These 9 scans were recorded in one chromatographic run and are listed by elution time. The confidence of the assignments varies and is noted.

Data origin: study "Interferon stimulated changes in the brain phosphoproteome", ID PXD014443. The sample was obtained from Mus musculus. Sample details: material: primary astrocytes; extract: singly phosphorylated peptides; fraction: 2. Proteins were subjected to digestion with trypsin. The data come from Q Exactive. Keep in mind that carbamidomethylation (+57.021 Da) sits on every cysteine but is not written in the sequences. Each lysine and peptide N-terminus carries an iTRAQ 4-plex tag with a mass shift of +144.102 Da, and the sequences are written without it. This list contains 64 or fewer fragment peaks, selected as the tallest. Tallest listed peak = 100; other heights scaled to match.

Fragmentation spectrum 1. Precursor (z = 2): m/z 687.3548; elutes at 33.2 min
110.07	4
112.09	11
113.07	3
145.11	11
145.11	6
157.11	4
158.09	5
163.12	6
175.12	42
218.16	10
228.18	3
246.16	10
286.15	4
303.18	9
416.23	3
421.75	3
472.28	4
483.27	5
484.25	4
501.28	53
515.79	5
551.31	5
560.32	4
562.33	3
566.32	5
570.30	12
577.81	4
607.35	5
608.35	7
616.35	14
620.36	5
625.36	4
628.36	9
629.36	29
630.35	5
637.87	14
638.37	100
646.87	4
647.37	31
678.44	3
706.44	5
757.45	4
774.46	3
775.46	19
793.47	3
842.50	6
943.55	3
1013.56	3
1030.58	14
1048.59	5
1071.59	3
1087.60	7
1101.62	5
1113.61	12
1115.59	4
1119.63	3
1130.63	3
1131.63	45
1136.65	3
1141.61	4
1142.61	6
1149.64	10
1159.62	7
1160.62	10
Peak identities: 175.12 is y1 +R; 303.18 is y2 +Q; 501.28 is y4 +PT; 246.16 is b1 +T; 706.44 is b4 +STK; 157.11 is y1-18; 158.09 is y1-17; 286.15 is y2-17; 483.27 is y4-18; 484.25 is y4-17; 570.30 is y5-98; 842.50 is y6-98; 421.75 is y6-98^2; 943.55 is y7-98; 472.28 is y7-98^2; 1030.58 is y8-98; 515.79 is y8-98^2; 416.23 is b3-18; 775.46 is b5-98; 1101.62 is b8-98; 551.31 is b8-98^2; 218.16 is a1; 678.44 is a4; 638.37 is precursor-98^2; 112.09 is imm R-17; 145.11 is intact tag
Candidate: TSTKS[+79.9663]PTQR
Confidence in the match: almost certain
Runners-up: nothing close
Elemental formula: C48[13C]6H97N16[15N]2O21P
Precursor mass error: -0.4 ppm
Residues whose order the peaks leave open: S2-K4, P6-T7

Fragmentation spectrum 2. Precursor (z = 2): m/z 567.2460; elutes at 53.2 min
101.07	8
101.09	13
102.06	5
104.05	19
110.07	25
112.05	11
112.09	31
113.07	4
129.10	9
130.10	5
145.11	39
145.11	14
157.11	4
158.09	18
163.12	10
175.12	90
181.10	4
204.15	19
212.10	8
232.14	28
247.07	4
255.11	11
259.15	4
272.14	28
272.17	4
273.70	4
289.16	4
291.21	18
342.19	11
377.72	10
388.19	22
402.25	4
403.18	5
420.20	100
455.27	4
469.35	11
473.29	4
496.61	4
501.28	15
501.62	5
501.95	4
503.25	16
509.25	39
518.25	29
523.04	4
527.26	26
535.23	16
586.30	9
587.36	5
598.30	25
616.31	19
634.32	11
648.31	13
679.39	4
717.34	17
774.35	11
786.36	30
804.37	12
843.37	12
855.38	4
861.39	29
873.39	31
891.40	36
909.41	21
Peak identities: 175.12 is y1 +R; 289.16 is y2 +N; 420.20 is y3 +M; 535.23 is y4 +D; 648.31 is y5 +L; 232.14 is b1 +S; 157.11 is y1-18; 158.09 is y1-17; 272.14 is y2-17; 403.18 is y3-17; 717.34 is y6-98; 804.37 is y7-98; 388.19 is b3-98; 501.28 is b4-98; 616.31 is b5-98; 861.39 is b7-98; 204.15 is a1; 518.25 is precursor-98^2; 247.07 is int. DM; 104.05 is imm M; 112.09 is imm R-17; 145.11 is intact tag
Candidate: SSS[+79.9663]LDMNR
Confidence in the match: highly likely
Runners-up: nothing close
Elemental formula: C38[13C]3H73N13[15N]O19PS
Precursor mass error: +6.1 ppm
Residues whose order the peaks leave open: S2-S3

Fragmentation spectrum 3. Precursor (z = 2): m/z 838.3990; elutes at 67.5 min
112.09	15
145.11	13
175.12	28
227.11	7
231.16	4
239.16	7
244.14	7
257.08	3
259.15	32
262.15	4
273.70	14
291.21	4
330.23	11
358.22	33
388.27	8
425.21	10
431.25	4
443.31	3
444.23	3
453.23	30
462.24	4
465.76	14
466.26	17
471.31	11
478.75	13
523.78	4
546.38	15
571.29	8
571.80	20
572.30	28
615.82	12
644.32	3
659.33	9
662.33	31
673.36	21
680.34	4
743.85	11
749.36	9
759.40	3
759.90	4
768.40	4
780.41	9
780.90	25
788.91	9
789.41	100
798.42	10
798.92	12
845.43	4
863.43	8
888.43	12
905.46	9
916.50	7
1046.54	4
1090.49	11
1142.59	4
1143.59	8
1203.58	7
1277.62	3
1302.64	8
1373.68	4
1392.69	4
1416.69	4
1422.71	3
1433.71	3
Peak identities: 175.12 is y1 +R; 262.15 is y2 +S; 425.21 is y3 +Y; 259.15 is b1 +N; 358.22 is b2 +V; 471.31 is b3 +L; 673.36 is b5 +SD; 916.50 is b7 +SR; 244.14 is y2-18; 662.33 is y6-98; 905.46 is y8-98; 453.23 is y8-98^2; 231.16 is a1; 330.23 is a2; 443.31 is a3; 789.41 is precursor-98^2; 112.09 is imm R-17; 145.11 is intact tag
Candidate: NVLSDSRPAS[+79.9663]YSR
Confidence in the match: highly likely
Runners-up: NVLSDS[+79.9663]RPASYSR [less likely]
Positional isomers that this scan does not fully resolve.
Elemental formula: C64[13C]3H111N21[15N]O26P
Precursor mass error: -0.8 ppm
Residues whose order the peaks leave open: S4-D5, S6-R7, P8-S10

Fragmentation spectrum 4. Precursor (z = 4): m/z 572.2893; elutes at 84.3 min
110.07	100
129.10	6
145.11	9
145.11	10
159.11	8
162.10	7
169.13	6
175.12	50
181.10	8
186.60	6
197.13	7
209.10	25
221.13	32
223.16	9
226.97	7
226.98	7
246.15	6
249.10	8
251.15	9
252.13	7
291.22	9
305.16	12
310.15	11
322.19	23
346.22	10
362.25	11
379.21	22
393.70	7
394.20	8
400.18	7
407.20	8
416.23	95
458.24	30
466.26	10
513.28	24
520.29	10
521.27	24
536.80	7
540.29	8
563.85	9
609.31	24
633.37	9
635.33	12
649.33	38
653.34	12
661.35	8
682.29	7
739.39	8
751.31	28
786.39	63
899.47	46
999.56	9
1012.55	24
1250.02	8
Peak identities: 175.12 is y1 +R; 521.27 is y5; 649.33 is y6 +Q; 786.39 is y7 +H; 393.70 is y7^2; 899.47 is y8 +I; 1012.55 is y9 +L; 661.35 is y12^2 +TAH; 246.15 is b1 +T; 682.29 is b5; 252.13 is y5-18^2; 416.23 is b3-98; 513.28 is b4-98; 751.31 is b6-18; 169.13 is int. VP-28; 197.13 is int. VP; 209.10 is int. AH; 223.16 is int. HL-28; 251.15 is int. HL; 310.15 is int. TAH; 322.19 is int. AHL; 379.21 is int. IHQ; 407.20 is int. PTAH; 520.29 is int. PTAHL; 633.37 is int. PTAHLI; 110.07 is imm H; 145.11 is intact tag
Candidate: TTS[+79.9663]PASVPTAHLIHQTTGSR
Confidence in the match: more likely than not
Runners-up: TT[+79.9663]SPASVPTAHLIHQTTGSR [less likely]
Positional isomers that this scan does not fully resolve.

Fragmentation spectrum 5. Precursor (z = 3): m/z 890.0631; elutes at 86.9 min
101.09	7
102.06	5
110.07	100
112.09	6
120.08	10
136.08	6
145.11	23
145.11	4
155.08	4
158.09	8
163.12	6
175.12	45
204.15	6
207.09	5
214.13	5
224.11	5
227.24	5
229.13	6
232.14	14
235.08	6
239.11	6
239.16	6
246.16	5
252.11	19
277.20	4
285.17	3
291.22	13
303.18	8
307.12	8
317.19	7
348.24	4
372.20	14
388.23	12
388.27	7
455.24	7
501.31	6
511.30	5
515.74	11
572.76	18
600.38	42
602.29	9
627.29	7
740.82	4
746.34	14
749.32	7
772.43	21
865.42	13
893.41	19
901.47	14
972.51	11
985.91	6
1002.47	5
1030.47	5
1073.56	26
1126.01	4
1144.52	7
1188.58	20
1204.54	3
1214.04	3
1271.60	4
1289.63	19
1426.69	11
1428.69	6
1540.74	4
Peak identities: 175.12 is y1 +R; 246.16 is y2 +A; 317.19 is y3 +A; 388.23 is y4 +A; 501.31 is y5 +L; 600.38 is y6 +V; 772.43 is y8 +GD; 901.47 is y9 +E; 972.51 is y10 +A; 1073.56 is y11 +T; 1188.58 is y12 +D; 1289.63 is y13 +T; 1426.69 is y14 +H; 1540.74 is y15 +N; 232.14 is b1 +S; 303.18 is b2 +A; 158.09 is y1-17; 229.13 is y2-17; 285.17 is b2-18; 372.20 is b3-98; 602.29 is b5-98; 746.34 is b7-98; 893.41 is b8-98; 1030.47 is b9-98; 515.74 is b9-98^2; 1144.52 is b10-98; 572.76 is b10-98^2; 749.32 is b13-98^2; 985.91 is b18-98^2; 204.15 is a1; 224.11 is int. HN-28; 239.11 is int. HT; 252.11 is int. HN; 102.06 is imm E; 110.07 is imm H; 112.09 is imm R-17; 120.08 is imm F; 145.11 is intact tag
Candidate: SAS[+79.9663]TESGFHNHTDTAEGDVLAAAR
Confidence in the match: highly likely
Runners-up: SAST[+79.9663]ESGFHNHTDTAEGDVLAAAR [less likely]
Positional isomers that this scan does not fully resolve.
Elemental formula: C104[13C]3H167N33[15N]O44P
Precursor mass error: -0.3 ppm
Residues whose order the peaks leave open: S3-H9, G17-D18

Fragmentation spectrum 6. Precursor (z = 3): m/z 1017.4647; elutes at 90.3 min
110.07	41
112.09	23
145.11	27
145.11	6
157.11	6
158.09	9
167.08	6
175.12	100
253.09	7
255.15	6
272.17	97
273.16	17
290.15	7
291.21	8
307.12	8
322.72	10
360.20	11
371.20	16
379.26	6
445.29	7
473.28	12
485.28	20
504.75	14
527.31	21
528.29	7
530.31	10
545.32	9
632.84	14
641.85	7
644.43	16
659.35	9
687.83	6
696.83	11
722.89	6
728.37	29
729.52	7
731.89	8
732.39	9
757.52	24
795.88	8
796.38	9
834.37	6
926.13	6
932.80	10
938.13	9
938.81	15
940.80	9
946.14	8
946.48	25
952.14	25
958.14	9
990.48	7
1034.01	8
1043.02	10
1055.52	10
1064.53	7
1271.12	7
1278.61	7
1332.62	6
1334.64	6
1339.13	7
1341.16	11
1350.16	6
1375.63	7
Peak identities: 175.12 is y1 +R; 290.15 is y2 +D; 545.32 is y4 +VR; 504.75 is y8^2; 696.83 is y12^2; 795.88 is y14^2 +PT; 273.16 is b1 +Q; 360.20 is b2 +S; 473.28 is b3 +L; 530.31 is b4 +G; 659.35 is b5 +E; 157.11 is y1-18; 158.09 is y1-17; 527.31 is y4-18; 528.29 is y4-17; 990.48 is y8-18; 1375.63 is y12-17; 687.83 is y12-18^2; 728.37 is b6-98; 445.29 is a3; 371.20 is int. DVR; 112.09 is imm R-17; 145.11 is intact tag; 796.38 is y14^2 isotope
Candidate: QSLGES[+79.9663]PRTLS[+79.9663]PTPSAEGYQDVRDR
Confidence in the match: about even
Runners-up: QSLGES[+79.9663]PRTLSPT[+79.9663]PSAEGYQDVRDR [less likely]; QSLGESPRTLS[+79.9663]PT[+79.9663]PSAEGYQDVRDR [less likely]; QSLGES[+79.9663]PRT[+79.9663]LSPTPSAEGYQDVRDR [less likely]
Positional isomers that this scan does not fully resolve.

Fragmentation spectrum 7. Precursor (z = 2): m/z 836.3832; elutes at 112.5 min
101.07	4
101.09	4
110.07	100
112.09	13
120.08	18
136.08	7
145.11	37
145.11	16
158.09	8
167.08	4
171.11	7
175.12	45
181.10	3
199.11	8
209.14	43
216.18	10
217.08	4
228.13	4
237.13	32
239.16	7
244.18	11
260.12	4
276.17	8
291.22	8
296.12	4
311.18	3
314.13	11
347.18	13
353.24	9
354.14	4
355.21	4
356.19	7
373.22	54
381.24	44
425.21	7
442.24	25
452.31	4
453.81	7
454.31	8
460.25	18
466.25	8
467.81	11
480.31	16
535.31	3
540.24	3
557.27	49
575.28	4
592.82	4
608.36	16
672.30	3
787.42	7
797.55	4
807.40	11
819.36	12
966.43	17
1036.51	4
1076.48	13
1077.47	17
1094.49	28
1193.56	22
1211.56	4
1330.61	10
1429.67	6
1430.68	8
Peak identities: 175.12 is y1 +R; 276.17 is y2 +T; 373.22 is y3 +P; 244.18 is b1 +V; 381.24 is b2 +H; 480.31 is b3 +V; 608.36 is b4 +Q; 158.09 is y1-17; 355.21 is y3-18; 356.19 is y3-17; 442.24 is y4-98; 557.27 is y5-98; 672.30 is y6-98; 819.36 is y7-98; 966.43 is y8-98; 1094.49 is y9-98; 1193.56 is y10-98; 1330.61 is y11-98; 216.18 is a1; 353.24 is a2; 452.31 is a3; 171.11 is int. PT-28; 181.10 is int. PT-18; 199.11 is int. PT; 209.14 is int. HV-28; 228.13 is int. VQ; 237.13 is int. HV; 101.07 is imm Q; 110.07 is imm H; 112.09 is imm R-17; 120.08 is imm F; 145.11 is intact tag
Candidate: VHVQFFDDS[+79.9663]PTR
Confidence in the match: almost certain
Runners-up: nothing close
Elemental formula: C69[13C]3H107N19[15N]O24P
Precursor mass error: -3.4 ppm
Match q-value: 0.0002
Residues whose order the peaks leave open: F5-S9

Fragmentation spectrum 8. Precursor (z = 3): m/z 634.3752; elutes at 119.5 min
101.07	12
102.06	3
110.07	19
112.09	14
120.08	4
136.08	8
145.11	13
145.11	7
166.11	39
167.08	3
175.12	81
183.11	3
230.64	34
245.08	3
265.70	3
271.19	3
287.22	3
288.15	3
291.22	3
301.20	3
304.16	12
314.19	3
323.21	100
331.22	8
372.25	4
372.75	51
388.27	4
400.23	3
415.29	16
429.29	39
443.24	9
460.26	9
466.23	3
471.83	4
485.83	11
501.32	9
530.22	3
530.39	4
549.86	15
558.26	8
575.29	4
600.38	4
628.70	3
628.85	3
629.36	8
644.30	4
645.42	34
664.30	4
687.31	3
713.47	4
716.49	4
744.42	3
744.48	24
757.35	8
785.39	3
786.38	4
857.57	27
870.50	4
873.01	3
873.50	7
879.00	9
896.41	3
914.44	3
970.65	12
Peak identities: 175.12 is y1 +R; 331.22 is y2 +R; 166.11 is y2^2; 460.26 is y3 +E; 230.64 is y3^2; 575.29 is y4 +D; 288.15 is y4^2; 466.23 is y7^2 +QVE; 628.85 is y10^2 +VLL; 530.39 is b2 +LK; 265.70 is b2^2; 645.42 is b3 +D; 323.21 is b3^2; 744.48 is b4 +V; 372.75 is b4^2; 857.57 is b5 +L; 429.29 is b5^2; 970.65 is b6 +L; 485.83 is b6^2; 549.86 is b7^2 +Q; 314.19 is y2-17; 443.24 is y3-17; 558.26 is y4-17; 687.31 is y5-17; 785.39 is y6-18; 786.38 is y6-17; 914.44 is y7-17; 716.49 is a4; 628.70 is precursor-17^3; 245.08 is int. ED; 530.22 is int. EDER; 600.38 is int. KDVL; 101.07 is imm Q; 102.06 is imm E; 112.09 is imm R-17; 145.11 is intact tag
Candidate: LKDVLLQVEDERR
Confidence in the match: almost certain
Runners-up: nothing close
Elemental formula: C77[13C]6H145N23[15N]2O25
Precursor mass error: +2.7 ppm
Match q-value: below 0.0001
Residues whose order the peaks leave open: L1-K2, V8-E9

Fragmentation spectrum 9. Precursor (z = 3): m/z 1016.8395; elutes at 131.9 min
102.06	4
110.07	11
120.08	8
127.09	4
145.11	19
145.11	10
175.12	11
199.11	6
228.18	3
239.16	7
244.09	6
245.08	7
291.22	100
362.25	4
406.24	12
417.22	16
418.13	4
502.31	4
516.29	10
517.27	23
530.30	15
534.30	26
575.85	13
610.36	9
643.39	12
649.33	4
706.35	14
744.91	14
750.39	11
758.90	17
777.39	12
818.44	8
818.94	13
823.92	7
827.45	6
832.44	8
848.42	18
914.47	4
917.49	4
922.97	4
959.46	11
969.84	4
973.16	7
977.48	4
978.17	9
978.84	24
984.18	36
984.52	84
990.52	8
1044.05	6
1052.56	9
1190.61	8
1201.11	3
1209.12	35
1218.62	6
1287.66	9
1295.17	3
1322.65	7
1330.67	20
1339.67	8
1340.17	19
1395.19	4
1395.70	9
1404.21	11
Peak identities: 291.22 is y1 +K; 406.24 is y2 +D; 534.30 is y3 +Q; 649.33 is y4 +D; 706.35 is y5 +G; 777.39 is y6 +A; 848.42 is y7 +A; 1190.61 is y10 +TLQ; 1287.66 is y11 +P; 417.22 is b3 +ASN; 530.30 is b4 +L; 643.39 is b5 +L; 516.29 is y3-18; 517.27 is y3-17; 959.46 is y8-17; 1339.67 is b10-17; 758.90 is b12-98^2; 832.44 is b13-98^2; 1209.12 is b21-98^2; 1330.67 is b23-98^2; 502.31 is a4; 984.18 is precursor-98^3; 199.11 is int. PT; 244.09 is int. DQ; 102.06 is imm E; 120.08 is imm F; 984.52 is precursor-98^3 isotope
Candidate: ASNLLS[+79.9663]RFSREEFPTLQAAGDQDK
Confidence in the match: highly likely
Runners-up: ASNLLSRFS[+79.9663]REEFPTLQAAGDQDK [less likely]
Positional isomers that this scan does not fully resolve.
Elemental formula: C123[13C]6H207N36[15N]2O45P
Precursor mass error: +0.3 ppm
Residues whose order the peaks leave open: A1-N3, S6-F13, T15-Q17